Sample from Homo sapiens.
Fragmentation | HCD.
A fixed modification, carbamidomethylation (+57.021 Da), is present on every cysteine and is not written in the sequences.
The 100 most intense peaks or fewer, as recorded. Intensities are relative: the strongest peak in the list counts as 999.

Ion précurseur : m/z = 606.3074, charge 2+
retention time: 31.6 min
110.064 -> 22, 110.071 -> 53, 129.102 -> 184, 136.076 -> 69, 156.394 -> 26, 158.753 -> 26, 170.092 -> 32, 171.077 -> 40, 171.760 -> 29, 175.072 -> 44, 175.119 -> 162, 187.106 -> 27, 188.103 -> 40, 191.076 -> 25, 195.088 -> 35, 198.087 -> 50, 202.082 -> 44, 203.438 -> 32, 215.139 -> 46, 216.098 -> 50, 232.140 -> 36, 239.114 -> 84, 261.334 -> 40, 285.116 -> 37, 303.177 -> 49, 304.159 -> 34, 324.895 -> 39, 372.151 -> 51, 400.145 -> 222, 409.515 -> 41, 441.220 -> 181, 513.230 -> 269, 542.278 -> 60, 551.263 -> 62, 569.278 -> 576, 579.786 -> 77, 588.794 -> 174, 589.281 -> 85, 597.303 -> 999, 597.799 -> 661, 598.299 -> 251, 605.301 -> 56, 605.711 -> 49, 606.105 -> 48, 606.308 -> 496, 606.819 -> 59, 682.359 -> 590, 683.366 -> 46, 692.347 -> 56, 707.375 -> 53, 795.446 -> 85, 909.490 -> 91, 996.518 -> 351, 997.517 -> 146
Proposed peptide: QSSNLIQHQ[Deamidated]R 80% or QSSNLLQHQ[Deamidated]R 15%
Identified fragments (first sequence): immonium H = 110.071, SS internal = 175.072, y1 = 175.119, a2 = 188.103, b2-H2O = 198.087, SN internal = 202.082, b2 = 216.098, b3-H2O = 285.116, y2 = 304.159, b4-NH3 = 400.145, y3 = 441.220, b5-NH3 = 513.230, y9++ = 542.278, y4-H2O = 551.263, y4 = 569.278, precursor-H2O++ = 597.303, precursor-H2O++ M+1 = 597.799, precursor-H2O++ M+2 = 598.299, precursor++ = 606.308, y5 = 682.359, y5 M+1 = 683.366, y6 = 795.446, y7 = 909.490, y8 = 996.518, y8 M+1 = 997.517